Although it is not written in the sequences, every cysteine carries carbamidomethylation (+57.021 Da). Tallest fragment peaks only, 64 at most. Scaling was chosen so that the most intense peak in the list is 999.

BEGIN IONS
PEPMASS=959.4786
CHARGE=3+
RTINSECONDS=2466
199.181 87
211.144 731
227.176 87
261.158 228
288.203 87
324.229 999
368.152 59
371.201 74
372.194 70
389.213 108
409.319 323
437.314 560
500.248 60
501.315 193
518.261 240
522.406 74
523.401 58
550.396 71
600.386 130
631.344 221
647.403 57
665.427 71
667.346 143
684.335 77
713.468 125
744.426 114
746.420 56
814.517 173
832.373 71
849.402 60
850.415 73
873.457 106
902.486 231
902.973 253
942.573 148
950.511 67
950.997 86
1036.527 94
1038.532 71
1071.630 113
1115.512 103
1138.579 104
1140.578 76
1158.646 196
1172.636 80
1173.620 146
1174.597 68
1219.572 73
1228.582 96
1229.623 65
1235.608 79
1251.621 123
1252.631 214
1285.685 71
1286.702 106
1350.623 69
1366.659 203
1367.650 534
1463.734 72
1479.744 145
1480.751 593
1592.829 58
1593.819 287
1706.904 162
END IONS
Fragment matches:
288.203,y2 +LR
501.315,y4 +NV
600.386,y5 +V
713.468,y6 +L
814.517,y7 +T
942.573,y8 +Q
1071.630,y9 +E
1158.646,y10 +S
368.152,b3 +TEH
667.346,b6 +SIV
1115.512,b10
1228.582,b11 +L
Likeliest peptide: TEHSIVGFDELGGDNFSEQTLVNVLR, highly likely
Calculated mass: 2875.3988 Da
Precursor error: +5.3 ppm
Matched intensity: 15%
Backbone bonds with an ion: 12 of 25
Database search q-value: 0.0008
Precursor neutral mass: 2875.414 Da
Probable co-eluting peptide: LPLLIDNTYEILEQNK/2 at m/z 958.53, with b2 211.144, y2 261.158, b3 324.229, y3 389.213, b4 437.314, y4 518.261, b5 550.396, y5 631.344, b6 665.427, y6 744.426, y8 1036.527, y10 1251.621, y11 1366.659, y12 1479.744, y13 1592.829

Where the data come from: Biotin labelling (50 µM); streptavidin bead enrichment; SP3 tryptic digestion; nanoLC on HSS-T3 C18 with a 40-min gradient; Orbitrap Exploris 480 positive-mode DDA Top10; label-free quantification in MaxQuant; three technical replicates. Sample details: organism: Plasmodium falciparum; strain: NF54; extract: streptavidin pull-down of biotinylated proteins; method: nanoLC-MS/MS Orbitrap Exploris 480 DDA positive mode. Proteolysis: trypsin. MS2 fragmentation method: HCD.